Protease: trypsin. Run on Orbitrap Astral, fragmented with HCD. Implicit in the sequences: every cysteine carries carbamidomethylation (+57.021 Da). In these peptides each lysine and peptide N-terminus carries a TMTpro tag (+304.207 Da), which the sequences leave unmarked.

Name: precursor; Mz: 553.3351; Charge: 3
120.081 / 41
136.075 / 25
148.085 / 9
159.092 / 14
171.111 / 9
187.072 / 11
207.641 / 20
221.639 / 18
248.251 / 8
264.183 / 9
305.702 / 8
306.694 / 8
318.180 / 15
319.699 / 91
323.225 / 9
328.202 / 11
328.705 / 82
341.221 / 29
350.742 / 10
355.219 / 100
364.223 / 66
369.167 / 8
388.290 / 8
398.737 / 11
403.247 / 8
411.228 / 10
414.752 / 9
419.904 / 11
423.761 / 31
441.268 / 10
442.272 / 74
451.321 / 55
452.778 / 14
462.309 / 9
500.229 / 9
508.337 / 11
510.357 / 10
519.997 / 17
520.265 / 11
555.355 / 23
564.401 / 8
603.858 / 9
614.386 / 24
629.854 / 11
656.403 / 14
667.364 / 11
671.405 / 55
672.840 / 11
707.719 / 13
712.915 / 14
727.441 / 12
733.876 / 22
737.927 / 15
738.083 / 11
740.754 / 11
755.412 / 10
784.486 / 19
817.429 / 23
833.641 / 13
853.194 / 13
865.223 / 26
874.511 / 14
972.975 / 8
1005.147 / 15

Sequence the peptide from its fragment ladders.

With a charge of 3+, the precursor at m/z 553.3351 amounts to 1656.983 Da as a neutral molecule.

Here is the y series, read from the C-terminus and starting from water plus a proton (19.018):
y1 451.321: +432.303 = K(+304.21)
y2 614.386: +163.065 = Y
y3 671.405: +57.019 = G
y4 784.486: +113.081 = L/I
The last y ion falls 873.50 short of MH+, which corresponds to a gap of unknown composition

b series from the N-terminal end, starting value H+ (1.007):
b1 442.272: +441.265 = H with the terminal +304.21
b2 555.355: +113.083 = L/I
b3 656.403: +101.048 = T
b4 727.441: +71.038 = A
b5 874.511: +147.070 = F

matched_peptide = HLTAFLGYK; calculated_mass = 1656.985 Da. The mass differences alone cannot distinguish L from I.

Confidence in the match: confident
Assignments: 120.08 F immonium | 136.08 Y immonium | 171.11 internal LG | 221.64 b1++ | 318.18 internal FLG | 319.70 b3-H2O++ | 328.71 b3++ | 355.22 b4-H2O++ | 364.22 b4++ | 442.27 b1 | 451.32 y1 | 555.36 b2 | 614.39 y2 | 656.40 b3 | 671.41 y3 | 727.44 b4 | 784.49 y4 | 874.51 b5